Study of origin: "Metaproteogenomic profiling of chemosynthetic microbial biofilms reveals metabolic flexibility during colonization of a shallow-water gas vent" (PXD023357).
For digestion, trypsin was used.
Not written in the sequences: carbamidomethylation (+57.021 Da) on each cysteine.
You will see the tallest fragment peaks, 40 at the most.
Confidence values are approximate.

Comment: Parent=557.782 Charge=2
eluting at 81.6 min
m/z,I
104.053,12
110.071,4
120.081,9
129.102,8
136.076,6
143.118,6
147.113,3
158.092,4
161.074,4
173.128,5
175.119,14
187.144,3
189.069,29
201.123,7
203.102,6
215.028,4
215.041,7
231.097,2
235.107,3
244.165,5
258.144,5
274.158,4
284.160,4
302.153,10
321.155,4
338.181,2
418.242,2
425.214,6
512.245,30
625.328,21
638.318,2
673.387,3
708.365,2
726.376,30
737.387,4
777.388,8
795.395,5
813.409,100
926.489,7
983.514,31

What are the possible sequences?
  MGISTISSYR	99%

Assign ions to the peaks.
imm M: 104.053
imm Y: 136.076
y1-NH3: 158.092
a2: 161.074
int. IS-CO: 173.128
y1: 175.119
b2: 189.069
int. IS: 201.123
int. GIS: 258.144
a3: 274.158
b3: 302.153
y2-NH3: 321.155
y2: 338.181
y3: 425.214
y4: 512.245
y5: 625.328
y6-H2O: 708.365
y6: 726.376
b8: 777.388
y7-H2O: 795.395
y7: 813.409
y8: 926.489
y9: 983.514

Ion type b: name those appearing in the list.
b2, b3 and b8.

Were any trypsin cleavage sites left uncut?
No.

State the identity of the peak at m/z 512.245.
Ion y4 is the peak at m/z 512.245: the last 4 residues (SSYR), charge 1+.

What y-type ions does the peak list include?
y1, y2, y3, y4, y5, y6, y7, y8 and y9.